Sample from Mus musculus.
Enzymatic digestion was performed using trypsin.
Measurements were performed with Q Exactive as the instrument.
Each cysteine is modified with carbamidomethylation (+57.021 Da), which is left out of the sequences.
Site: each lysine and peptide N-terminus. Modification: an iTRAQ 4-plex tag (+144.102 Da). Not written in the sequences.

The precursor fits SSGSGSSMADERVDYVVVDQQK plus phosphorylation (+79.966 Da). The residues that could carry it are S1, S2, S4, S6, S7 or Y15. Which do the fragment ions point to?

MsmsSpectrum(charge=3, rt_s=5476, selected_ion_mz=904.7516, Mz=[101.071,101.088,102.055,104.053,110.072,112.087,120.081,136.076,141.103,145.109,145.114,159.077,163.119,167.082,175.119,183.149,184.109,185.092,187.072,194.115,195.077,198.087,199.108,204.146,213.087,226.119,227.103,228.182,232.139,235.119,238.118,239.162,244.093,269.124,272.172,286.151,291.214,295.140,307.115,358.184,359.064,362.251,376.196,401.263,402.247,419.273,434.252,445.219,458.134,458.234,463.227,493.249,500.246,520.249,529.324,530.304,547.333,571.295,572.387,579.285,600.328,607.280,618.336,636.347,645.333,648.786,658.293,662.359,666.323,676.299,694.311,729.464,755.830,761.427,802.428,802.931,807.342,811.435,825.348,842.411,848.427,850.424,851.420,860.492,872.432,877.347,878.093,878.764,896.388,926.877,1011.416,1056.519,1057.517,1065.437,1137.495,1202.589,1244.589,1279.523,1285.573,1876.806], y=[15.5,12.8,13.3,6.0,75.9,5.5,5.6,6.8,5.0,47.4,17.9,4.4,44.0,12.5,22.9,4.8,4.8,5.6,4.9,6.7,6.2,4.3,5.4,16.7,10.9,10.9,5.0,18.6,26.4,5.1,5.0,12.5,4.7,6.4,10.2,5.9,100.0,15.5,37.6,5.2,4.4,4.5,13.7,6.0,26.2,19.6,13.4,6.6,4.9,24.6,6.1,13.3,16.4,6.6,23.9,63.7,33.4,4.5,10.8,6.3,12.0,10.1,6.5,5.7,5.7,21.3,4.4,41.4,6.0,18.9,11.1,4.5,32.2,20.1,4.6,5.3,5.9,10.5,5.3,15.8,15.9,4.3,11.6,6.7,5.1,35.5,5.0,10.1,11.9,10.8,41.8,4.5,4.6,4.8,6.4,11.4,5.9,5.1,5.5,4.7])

Site = Y15; peptide = SSGSGSSMADERVDY(ph)VVVDQQK. Localization to Y15 is in line with b12²⁺ at 648.786, b14²⁺ at 755.830 and b10 at 1011.416; localization to S7 is not. The ion evidence from b12²⁺ at 648.786, b14²⁺ at 755.830 and b10 at 1011.416 matches a modified Y15 and not a modification on S6. Placement on Y15 fits b12²⁺ at 648.786, b14²⁺ at 755.830 and b10 at 1011.416; placement on S4 does not.

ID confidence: 0.99
Matched peaks:
101.071 Imm-Q
102.055 Imm-E
104.053 Imm-M
112.087 Imm-R-NH3
136.076 Imm-Y
145.109 intact tag
159.077 internal-AD-CO
187.072 internal-AD
204.146 a1
232.139 b1
244.093 internal-DQ
286.151 internal-ER
291.214 y1
358.184 b3-H2O
359.064 internal-DY(ph)
376.196 b3
401.263 y2-H2O
402.247 y2-NH3
419.273 y2
445.219 b4-H2O
458.134 internal-VDY(ph)
463.227 b4
500.246 internal-DERV
520.249 b5
529.324 y3-H2O
530.304 y3-NH3
547.333 y3
579.285 a6
607.280 b6
645.333 y4-NH3
648.786 b12²⁺
662.359 y4
676.299 b7-H2O
694.311 b7
755.830 b14²⁺
761.427 y5
807.342 b8-H2O
825.348 b8
842.411 y12-H2O²⁺
851.420 y12²⁺
860.492 y6
877.347 b15²⁺
896.388 b9
926.877 b16²⁺
1011.416 b10
1202.589 y8
1279.523 b12-NH3